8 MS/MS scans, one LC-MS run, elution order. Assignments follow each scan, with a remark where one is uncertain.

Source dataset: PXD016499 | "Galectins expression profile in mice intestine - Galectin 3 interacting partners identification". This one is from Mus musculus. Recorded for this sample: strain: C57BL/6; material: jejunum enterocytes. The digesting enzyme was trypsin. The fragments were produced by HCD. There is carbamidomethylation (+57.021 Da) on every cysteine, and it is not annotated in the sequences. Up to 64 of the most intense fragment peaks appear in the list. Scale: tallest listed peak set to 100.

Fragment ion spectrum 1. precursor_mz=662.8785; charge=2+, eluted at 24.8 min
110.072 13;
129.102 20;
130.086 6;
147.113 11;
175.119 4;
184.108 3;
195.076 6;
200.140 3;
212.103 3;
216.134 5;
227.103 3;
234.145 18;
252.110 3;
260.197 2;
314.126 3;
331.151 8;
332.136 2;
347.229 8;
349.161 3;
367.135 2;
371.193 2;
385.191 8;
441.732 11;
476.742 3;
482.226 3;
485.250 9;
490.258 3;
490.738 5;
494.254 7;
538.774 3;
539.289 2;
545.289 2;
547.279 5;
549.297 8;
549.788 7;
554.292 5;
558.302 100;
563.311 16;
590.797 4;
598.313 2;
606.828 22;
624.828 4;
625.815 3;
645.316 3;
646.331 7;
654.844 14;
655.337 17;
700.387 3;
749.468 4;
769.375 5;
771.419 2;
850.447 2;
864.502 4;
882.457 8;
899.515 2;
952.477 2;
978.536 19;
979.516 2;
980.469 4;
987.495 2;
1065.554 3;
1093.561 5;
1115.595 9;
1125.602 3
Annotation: 147.11 y1, 260.20 y2, 700.39 y6, 771.42 y7, 899.52 y8, 1125.60 y10, 563.31 y10^2+, 200.14 b2, 1065.55 b10, 129.10 y1-H2O, 130.09 y1-NH3
Sequence: AKPEKAPDVELK
Match probability: 90%
Other contenders: nothing close
Probably co-isolated: NPHNDRFVLSK (2+), giving 212.10 b2, 234.15 y2, 347.23 y3, 349.16 b3, 749.47 y6, 978.54 y8, 980.47 b8, 1115.60 y9

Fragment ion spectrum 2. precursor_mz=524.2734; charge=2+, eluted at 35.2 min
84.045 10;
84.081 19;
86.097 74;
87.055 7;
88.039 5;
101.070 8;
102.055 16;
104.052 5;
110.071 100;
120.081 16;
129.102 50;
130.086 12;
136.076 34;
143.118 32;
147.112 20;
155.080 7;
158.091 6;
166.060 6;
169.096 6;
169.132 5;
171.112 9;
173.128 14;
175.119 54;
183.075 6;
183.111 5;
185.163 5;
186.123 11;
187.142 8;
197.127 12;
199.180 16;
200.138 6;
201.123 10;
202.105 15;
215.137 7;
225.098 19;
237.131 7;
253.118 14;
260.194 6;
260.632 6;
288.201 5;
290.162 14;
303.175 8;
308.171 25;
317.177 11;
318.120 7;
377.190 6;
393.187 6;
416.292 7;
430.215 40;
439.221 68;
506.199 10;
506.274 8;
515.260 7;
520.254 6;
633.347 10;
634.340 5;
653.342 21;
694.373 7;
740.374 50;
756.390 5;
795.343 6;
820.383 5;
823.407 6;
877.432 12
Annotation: 175.12 y1, 393.19 y3, 506.27 y4, 653.34 y5, 740.37 y6, 877.43 y7, 439.22 y7^2+, 171.11 b2, 308.17 b3, 158.09 y1-NH3, 430.22 y7-H2O^2+, 290.16 b3-H2O, 377.19 b4-H2O, 143.12 a2, 225.10 internal HS, 86.10 L/I immonium, 104.05 M immonium, 110.07 H immonium, 120.08 F immonium
Sequence: AVHSFLMSR
Match probability: 99%
Other contenders: nothing close

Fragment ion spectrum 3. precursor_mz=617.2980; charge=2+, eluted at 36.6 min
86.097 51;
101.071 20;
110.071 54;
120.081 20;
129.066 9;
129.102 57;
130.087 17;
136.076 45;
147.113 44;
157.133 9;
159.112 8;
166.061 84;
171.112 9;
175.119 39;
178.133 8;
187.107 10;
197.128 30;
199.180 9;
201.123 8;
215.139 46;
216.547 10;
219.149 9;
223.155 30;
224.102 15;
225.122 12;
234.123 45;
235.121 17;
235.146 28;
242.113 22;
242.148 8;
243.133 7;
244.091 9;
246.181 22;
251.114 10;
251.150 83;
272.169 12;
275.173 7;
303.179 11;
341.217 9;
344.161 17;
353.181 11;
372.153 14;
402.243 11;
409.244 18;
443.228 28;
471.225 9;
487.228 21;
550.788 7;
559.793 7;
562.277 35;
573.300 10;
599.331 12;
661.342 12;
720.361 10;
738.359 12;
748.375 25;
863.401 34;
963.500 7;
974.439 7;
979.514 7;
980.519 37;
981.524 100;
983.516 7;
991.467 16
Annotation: 175.12 y1, 303.18 y2, 402.24 y3, 562.28 y4, 661.34 y5, 748.38 y6, 863.40 y7, 991.47 y8, 243.13 b2, 974.44 y8-NH3, 487.23 y8-H2O^2+, 225.12 b2-H2O, 353.18 b3-H2O, 215.14 a2, 86.10 L/I immonium, 101.07 Q immonium
Sequence: EIQDSVCVQR
Match probability: 99%
Other contenders: nothing close

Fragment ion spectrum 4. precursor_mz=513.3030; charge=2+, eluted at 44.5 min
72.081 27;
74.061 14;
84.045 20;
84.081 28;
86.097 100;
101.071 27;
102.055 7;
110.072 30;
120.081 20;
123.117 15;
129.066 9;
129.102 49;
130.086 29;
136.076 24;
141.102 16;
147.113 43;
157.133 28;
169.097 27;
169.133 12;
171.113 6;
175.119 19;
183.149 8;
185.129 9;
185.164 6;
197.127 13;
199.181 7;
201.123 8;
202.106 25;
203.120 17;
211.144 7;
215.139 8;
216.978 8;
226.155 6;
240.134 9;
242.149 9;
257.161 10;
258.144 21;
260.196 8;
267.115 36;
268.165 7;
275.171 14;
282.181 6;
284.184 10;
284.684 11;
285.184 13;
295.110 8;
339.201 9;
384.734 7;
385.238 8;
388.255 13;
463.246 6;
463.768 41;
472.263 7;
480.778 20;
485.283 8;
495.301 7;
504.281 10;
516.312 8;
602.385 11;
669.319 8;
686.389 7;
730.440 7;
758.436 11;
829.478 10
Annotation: 147.11 y1, 260.20 y2, 388.26 y3, 516.31 y5, 758.44 y7, 829.48 y8, 463.77 y9^2+, 197.13 b2, 268.17 b3, 129.10 y1-H2O, 130.09 y1-NH3, 169.13 a2, 282.18 internal PAL, 72.08 V immonium, 84.05 E-H2O immonium, 84.08 K-NH3 immonium, 86.10 L/I immonium, 101.07 Q immonium, 102.06 E immonium
Sequence: VPALEGAQLK
Match probability: 99%
Other contenders: nothing close

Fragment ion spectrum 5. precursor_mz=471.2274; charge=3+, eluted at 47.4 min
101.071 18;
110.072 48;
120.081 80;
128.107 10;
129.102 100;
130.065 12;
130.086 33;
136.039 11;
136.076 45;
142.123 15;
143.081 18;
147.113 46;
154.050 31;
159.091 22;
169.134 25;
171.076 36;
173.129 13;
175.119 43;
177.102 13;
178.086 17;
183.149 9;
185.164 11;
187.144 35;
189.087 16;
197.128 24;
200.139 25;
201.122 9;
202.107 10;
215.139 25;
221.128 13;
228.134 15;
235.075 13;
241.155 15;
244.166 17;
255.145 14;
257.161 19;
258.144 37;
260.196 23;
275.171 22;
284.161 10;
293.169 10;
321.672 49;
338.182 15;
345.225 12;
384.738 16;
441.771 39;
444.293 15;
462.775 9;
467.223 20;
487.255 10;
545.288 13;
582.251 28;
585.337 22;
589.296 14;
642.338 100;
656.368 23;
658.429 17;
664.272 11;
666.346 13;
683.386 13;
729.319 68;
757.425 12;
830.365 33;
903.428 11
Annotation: 147.11 y1, 275.17 y2, 666.35 y5, 487.26 y8^2+, 589.30 y10^2+, 235.08 b2, 129.10 y1-H2O, 130.09 y1-NH3, 257.16 y2-H2O, 258.14 y2-NH3, 171.08 b2-CH4SO, 101.07 Q immonium, 110.07 H immonium, 120.08 F immonium, 136.08 Y immonium
Sequence: SM[+15.9949]GFIGHYLDQK
Match probability: 90%
Other contenders: nothing close

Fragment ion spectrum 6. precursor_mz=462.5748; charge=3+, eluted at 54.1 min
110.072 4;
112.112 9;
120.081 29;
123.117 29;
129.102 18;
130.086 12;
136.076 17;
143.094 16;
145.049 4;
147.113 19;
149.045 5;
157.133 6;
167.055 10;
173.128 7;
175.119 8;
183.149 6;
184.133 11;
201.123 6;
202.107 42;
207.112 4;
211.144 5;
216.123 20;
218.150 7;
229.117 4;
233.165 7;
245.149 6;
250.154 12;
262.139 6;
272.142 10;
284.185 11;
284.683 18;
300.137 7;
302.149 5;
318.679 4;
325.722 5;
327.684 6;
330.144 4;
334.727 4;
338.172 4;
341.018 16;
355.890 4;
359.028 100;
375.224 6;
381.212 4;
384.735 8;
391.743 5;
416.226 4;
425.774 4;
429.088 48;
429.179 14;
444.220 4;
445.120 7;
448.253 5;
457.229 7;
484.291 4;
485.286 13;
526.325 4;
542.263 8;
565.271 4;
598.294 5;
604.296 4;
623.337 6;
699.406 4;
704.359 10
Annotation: 147.11 y1, 262.14 y2, 250.15 b4^2+, 699.41 b6, 129.10 y1-H2O, 130.09 y1-NH3, 120.08 F immonium, 136.08 Y immonium
Sequence: AKLWLSYFDDK
Match probability: 70%
Other contenders: nothing close

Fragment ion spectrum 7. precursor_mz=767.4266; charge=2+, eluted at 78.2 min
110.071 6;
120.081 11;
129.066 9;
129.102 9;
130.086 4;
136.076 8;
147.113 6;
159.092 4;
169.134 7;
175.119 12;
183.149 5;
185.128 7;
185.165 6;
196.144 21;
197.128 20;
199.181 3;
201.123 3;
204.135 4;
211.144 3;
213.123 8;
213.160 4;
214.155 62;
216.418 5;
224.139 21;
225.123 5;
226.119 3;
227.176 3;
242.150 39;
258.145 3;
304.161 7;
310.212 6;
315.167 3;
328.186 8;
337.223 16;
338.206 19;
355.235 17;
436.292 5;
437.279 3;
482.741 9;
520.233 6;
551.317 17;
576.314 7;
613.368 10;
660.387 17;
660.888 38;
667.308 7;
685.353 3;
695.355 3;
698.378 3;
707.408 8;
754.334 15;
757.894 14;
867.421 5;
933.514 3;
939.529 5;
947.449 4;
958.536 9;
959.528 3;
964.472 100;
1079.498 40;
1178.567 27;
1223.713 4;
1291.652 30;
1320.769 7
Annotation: 147.11 y1, 204.14 y2, 576.31 y5, 698.38 b6, 958.54 b8, 129.10 y1-H2O, 130.09 y1-NH3, 315.17 y3-NH3, 120.08 F immonium
Sequence: RIDALEFLPFQGK
Match probability: 90%
Other contenders: nothing close
Probably co-isolated: QIIVDPLSFSEER (2+), giving 175.12 y1, 242.15 b2, 304.16 y2, 355.24 b3, 520.23 y4, 667.31 y5, 754.33 y6, 867.42 y7, 964.47 y8, 1079.50 y9, 1178.57 y10, 1291.65 y11

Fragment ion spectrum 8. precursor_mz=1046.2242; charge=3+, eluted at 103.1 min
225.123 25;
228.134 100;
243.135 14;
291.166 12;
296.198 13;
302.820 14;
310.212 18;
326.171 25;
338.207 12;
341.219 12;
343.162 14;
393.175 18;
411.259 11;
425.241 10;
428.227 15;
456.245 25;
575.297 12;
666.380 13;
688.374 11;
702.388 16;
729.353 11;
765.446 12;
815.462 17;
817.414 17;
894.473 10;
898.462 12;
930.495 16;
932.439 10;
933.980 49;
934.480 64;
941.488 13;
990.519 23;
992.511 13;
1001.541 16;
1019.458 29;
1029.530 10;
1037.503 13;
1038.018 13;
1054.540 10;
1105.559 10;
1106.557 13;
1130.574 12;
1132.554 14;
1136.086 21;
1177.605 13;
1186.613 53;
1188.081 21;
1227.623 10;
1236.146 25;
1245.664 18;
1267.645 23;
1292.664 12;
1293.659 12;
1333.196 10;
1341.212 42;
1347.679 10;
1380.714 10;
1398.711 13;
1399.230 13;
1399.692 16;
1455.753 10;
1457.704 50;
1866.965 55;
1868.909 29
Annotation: 291.17 y3, 428.23 y4, 575.30 y5, 688.37 y6, 817.41 y7, 930.50 y8, 1001.54 y9, 1130.57 y10, 1267.65 y11, 1380.71 y12, 1866.97 y16, 933.98 y16^2+, 990.52 y17^2+, 1054.54 y18^2+, 1136.09 y19^2+, 1186.61 y20^2+, 1236.15 y21^2+, 1292.66 y22^2+, 1341.21 y23^2+, 1398.71 y24^2+, 228.13 b2, 341.22 b3, 456.25 b4, 666.38 b6, 765.45 b7, 1177.61 y20-H2O^2+, 1227.62 y21-NH3^2+, 225.12 internal LE-H2O, 243.14 internal LE, 310.21 internal PLV, 326.17 internal IDP, 343.16 internal NID, 393.18 internal TYQ, 411.26 internal PLVT, 425.24 internal DPLV, 934.48 y16^2+ iso1
Sequence: INIDPLVTYQLPFNQLHEALELFHSGK
Match probability: 99%
Other contenders: nothing close